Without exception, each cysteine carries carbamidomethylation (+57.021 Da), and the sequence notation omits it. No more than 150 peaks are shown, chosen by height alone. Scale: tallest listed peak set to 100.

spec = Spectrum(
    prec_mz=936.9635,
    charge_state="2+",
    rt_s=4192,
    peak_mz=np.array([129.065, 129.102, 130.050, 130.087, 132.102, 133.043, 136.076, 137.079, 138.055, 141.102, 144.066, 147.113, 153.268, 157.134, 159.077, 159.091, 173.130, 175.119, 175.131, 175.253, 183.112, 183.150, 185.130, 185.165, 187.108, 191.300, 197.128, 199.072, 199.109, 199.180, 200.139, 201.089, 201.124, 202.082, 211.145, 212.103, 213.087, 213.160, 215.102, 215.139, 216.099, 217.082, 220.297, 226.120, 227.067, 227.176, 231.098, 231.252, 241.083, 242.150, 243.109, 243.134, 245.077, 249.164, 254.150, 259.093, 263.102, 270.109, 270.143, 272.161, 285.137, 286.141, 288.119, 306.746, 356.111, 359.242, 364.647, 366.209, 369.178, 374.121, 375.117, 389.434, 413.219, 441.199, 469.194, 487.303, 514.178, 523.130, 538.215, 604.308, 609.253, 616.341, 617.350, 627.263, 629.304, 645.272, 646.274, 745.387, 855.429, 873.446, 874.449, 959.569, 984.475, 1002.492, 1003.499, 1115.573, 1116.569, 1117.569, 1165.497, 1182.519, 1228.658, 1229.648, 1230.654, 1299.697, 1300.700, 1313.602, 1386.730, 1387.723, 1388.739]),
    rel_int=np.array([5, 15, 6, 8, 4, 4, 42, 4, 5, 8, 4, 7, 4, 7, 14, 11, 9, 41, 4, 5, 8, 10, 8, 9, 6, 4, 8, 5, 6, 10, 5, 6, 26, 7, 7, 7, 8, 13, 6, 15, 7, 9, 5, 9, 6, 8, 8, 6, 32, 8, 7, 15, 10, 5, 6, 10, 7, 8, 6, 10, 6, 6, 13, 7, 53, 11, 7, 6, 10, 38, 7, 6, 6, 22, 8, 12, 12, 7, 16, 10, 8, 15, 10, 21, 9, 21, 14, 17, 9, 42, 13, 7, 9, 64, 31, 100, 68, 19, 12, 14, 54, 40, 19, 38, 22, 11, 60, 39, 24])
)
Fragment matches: internal AI-CO at 157.134, internal SA at 159.077, internal IS-CO at 173.130, y1 at 175.119, internal IS-H2O at 183.112, internal AI at 185.130, internal IL-CO at 199.180, internal IS at 201.124, internal LE-CO at 215.139, internal ED-CO at 217.082, internal ED-H2O at 227.067, internal IL at 227.176, a2 at 231.098, b2-H2O at 241.083, internal LE at 243.134, internal ED at 245.077, internal ISA-H2O at 254.150, b2 at 259.093, internal ISA at 272.161, b3-H2O at 356.111, y3 at 359.242, b3 at 374.121, b4-H2O at 469.194, y4 at 487.303, y5 at 616.341, y5 isotope at 617.350, b6-H2O at 627.263, b6 at 645.272, b6 isotope at 646.274, y6 at 745.387, y7-H2O at 855.429, y7 at 873.446, y7 isotope at 874.449, y8-H2O at 984.475, y8 at 1002.492, y8 isotope at 1003.499, y9 at 1115.573, y9 isotope at 1116.569, y9 2nd isotope at 1117.569, y10 at 1228.658, y11 at 1299.697, y11 isotope at 1300.700, y12 at 1386.730, y12 isotope at 1387.723
ID: EEDISAILEQEEQAIR (very high, 99%)
Precursor error: +0.6 ppm
Explained intensity: 63%
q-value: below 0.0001
Measured neutral mass: 1871.912 Da
Order not fixed by the main ion series: A14-I15

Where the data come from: Digestion enzyme: trypsin. Which fragmentation method? HCD.